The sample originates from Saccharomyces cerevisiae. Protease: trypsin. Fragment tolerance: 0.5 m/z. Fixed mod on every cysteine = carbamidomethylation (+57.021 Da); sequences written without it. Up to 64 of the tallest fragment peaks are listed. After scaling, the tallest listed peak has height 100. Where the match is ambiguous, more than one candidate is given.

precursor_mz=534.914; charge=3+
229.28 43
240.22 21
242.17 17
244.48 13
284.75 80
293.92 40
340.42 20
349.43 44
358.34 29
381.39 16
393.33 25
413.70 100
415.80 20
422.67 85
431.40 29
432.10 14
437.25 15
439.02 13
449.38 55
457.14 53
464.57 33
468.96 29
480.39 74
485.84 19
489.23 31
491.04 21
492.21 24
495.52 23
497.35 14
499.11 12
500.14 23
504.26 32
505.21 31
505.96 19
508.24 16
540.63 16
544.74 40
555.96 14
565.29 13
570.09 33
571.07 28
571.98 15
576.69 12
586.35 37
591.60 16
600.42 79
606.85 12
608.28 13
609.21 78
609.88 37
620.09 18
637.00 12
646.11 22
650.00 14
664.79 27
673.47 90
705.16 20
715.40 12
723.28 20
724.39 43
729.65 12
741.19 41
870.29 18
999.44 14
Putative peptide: EQKEEDEEEGPKR, probability 99%
Modified residues: none
Share of listed intensity explained: 34%
Bond coverage: 9 of 12
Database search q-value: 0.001
From protein: Protein KRI1 (KRI1, P42846)
Organism: Saccharomyces cerevisiae
Measured neutral mass: 1601.720 Da
Ion assignments: y4++ 229.28, y5++ 293.92, y6++ or a3 358.34, y7++ 422.67, y11+++ 449.38, y4 457.14, y8++ 480.39, y12+++ 492.21, y9++ 544.74, y5 586.35, y10++ 609.21, y11++ 673.47, y6 715.40